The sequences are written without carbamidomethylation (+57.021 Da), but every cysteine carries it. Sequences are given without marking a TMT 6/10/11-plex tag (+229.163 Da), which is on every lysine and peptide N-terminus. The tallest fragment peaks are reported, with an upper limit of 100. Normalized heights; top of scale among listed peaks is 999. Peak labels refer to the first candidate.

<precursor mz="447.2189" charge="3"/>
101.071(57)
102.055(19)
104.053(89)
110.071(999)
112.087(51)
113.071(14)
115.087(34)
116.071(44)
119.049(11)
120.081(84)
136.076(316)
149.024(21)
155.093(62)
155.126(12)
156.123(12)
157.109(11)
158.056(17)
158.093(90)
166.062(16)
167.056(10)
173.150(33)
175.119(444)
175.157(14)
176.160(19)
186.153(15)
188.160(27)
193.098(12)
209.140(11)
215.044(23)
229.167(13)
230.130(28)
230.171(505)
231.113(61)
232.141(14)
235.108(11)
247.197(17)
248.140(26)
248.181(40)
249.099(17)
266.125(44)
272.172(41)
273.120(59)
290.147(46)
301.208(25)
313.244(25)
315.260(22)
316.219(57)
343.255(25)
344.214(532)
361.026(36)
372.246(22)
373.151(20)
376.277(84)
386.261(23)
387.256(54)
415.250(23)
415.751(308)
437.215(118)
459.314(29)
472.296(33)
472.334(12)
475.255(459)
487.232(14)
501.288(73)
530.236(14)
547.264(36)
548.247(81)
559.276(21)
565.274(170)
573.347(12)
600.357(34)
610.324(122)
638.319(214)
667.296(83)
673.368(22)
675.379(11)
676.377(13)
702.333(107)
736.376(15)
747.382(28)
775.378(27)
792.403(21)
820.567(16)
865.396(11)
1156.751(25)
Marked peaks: 175.119 = y1, 290.147 = y2, 437.215 = y3, 565.274 = y4, 702.333 = y5, 865.396 = y6, 344.214 = b1, 475.255 = b2, 638.319 = b3, 775.378 = b4, 157.109 = y1-H2O, 158.093 = y1-NH3, 273.120 = y2-NH3, 547.264 = y4-H2O, 548.247 = y4-NH3, 316.219 = a1, 610.324 = a3, 747.382 = a4, 266.125 = internal HQ, 101.071 = Q immonium, 104.053 = M immonium, 110.071 = H immonium, 112.087 = R-NH3 immonium, 120.081 = F immonium, 136.076 = Y immonium, 230.171 = intact tag
Peptide candidates:
1) NMYHQFDR, 99%
Mods: only the fixed ones | Calculated monoisotopic mass: 1338.6342 Da | Explained intensity: 72% | Residues the ladder does not order: none

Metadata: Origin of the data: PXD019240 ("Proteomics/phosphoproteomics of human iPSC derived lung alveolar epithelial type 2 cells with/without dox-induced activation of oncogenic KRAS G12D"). The sample under study is from Homo sapiens. Sample conditions: strain: iPSC line with NKX2-1 GFP and SFTPC tdTomato reporters; material: iPSC-derived alveolar epithelial type 2 cells; genotype: doxycycline-inducible KRAS G12D in AAVS1; extract: whole proteome; tmt mix: doxycycline vs vehicle. The proteins were cleaved with trypsin. Data acquired on Q Exactive HF-X. Peaks come from MaxQuant's processed lists, in which most multiply charged fragments are given as 1+.